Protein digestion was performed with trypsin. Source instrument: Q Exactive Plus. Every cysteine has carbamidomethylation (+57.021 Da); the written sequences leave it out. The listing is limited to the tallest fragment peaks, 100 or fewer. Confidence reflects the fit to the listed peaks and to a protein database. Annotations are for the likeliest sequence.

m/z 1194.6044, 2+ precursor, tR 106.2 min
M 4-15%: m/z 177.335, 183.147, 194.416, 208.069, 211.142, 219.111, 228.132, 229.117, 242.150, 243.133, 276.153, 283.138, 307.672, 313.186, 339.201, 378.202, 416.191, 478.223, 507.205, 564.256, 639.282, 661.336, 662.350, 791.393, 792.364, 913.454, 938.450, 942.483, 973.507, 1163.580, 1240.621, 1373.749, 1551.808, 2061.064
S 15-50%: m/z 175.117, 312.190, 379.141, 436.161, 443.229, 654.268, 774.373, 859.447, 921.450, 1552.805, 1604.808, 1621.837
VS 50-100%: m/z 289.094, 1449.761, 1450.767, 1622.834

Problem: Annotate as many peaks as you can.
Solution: 289.094 = int. CQ, 1449.761 = y13, 436.161 = int. FCQ, 379.141 = b3, 859.447 = y16-NH3²⁺, 654.268 = b5, 312.190 = int. TPI, 1621.837 = y15, 1604.808 = y15-NH3, 774.373 = y7-NH3, 662.350 = y6, 507.205 = b4, 938.450 = y8, 183.147 = int. PI-CO, 791.393 = y7, 219.111 = b2, 276.153 = y2, 478.223 = y4, 211.142 = int. PI

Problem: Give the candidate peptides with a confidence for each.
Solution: AFCQFIATPITSLFEAIMAEK, 99%

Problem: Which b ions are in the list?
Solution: b2, b3, b4 and b5.

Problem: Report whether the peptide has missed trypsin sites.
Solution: No.

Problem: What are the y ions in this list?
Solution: y2, y4, y6, y7, y8, y13 and y15.

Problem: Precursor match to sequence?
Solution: The deviation from the calculated m/z of 1194.6025 is +1.6 ppm.